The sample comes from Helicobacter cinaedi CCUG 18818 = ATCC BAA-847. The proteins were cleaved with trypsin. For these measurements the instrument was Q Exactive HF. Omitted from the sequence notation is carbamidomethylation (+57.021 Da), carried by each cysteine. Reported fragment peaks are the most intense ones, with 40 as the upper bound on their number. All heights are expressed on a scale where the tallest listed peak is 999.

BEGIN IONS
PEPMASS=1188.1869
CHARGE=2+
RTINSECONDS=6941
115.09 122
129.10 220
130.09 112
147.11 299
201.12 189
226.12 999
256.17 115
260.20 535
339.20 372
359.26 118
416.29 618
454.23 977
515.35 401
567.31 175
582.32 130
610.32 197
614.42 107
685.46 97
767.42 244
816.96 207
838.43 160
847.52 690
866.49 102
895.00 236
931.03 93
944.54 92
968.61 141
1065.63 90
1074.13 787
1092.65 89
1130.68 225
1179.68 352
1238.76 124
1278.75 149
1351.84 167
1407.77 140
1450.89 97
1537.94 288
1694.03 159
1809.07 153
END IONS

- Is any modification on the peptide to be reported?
  No reportable modification.

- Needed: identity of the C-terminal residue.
  Lysine, i.e. K.

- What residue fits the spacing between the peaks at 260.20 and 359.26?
  With a residue mass of 99.07, valine (V) matches the gap of 99.06.

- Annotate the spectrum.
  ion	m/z
y1 +K	147.11
y2 +I	260.20
y3 +V	359.26
y4 +G	416.29
y5 +V	515.35
y6 +V	614.42
y7 +A	685.46
y10 +PSV	968.61
y12 +NR	1238.76
y13 +L	1351.84
y15 +SV	1537.94
y17 +GV	1694.03
y17²⁺	847.52
y18 +D	1809.07
y21²⁺ +PQL	1074.13
y22²⁺ +L	1130.68
b4	454.23
b5 +L	567.31
b8 +DGV	838.43
b13	1407.77
y1-H2O	129.10
y1-NH3	130.09
y21-NH3²⁺	1065.63
a2	201.12
p-NH3²⁺	1179.68
PQ internal	226.12
VVG internal	256.17
LPQ internal	339.20
PQLDGV internal	610.32

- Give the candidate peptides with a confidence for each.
  * DLPQLDGVSVLNRPSVAVVGVIK 0.99

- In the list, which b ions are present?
  b4, b5, b8 and b13.